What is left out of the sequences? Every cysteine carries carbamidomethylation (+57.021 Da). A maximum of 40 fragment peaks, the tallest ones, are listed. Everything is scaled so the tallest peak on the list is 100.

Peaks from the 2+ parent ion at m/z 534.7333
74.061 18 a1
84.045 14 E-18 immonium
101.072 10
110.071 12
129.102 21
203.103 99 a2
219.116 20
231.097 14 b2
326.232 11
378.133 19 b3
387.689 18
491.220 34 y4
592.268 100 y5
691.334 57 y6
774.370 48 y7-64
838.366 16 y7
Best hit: TEM[Oxidation]VTDNSR, 0.99
Molecular formula: C40H69N13O19S
Precursor mass error: -3.1 ppm
Bonds covered: 4 of 8
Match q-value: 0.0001
Source protein: RND transporter, hydrophobe/amphiphile efflux-1 (HAE1) family (MXAN_2967, Q1D847)
Location: 313-321
Protein's organism: Myxococcus xanthus
Observed mass: 1067.452 Da
Residues whose order the peaks leave open: T1-E2, D6-R9

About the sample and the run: The origin of the sample is Myxococcus xanthus DK 1622. Enzyme used for proteolysis: trypsin. The experiment used Q Exactive as its mass spectrometer.